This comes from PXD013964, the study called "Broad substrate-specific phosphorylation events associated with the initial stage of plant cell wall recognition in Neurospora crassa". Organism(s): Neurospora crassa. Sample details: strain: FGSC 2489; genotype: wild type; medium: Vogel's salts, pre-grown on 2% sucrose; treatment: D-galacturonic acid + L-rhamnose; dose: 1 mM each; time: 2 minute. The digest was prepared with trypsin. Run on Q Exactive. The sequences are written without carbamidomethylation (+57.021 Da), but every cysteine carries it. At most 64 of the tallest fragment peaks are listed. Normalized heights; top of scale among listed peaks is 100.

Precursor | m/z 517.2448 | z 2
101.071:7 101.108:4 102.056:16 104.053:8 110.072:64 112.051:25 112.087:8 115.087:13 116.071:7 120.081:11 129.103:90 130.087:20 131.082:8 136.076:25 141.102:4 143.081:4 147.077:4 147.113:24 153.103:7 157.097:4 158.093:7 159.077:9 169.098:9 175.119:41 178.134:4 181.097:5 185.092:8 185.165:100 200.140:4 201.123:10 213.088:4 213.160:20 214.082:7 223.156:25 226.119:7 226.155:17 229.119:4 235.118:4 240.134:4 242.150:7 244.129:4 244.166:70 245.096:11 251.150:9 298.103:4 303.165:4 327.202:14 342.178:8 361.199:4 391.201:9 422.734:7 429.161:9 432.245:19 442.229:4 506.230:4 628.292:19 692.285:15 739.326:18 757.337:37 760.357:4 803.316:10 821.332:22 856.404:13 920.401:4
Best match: IVEGEDM(ox)PK 0.99
PTMs: oxidation on M7
Share of listed intensity explained: 54%
Bond coverage: 7 of 8
Protein's organism: Neurospora crassa
Order not shown by the fragments: G4-E5
Identified fragments:
- 101.108: imm(K)
- 102.056: imm(E)
- 104.053: imm(M)
- 129.103: y1-H2O
- 130.087: y1-NH3
- 147.113: y1
- 185.165: a2
- 213.160: b2
- 226.155: y2-H2O
- 244.166: y2
- 327.202: y3-CH4SO
- 391.201: y3
- 442.229: y4-CH4SO
- 506.230: y4
- 628.292: y6-CH4SO
- 692.285: y6
- 757.337: y7-CH4SO
- 803.316: y7-H2O
- 821.332: y7
- 856.404: y8-CH4SO
- 920.401: y8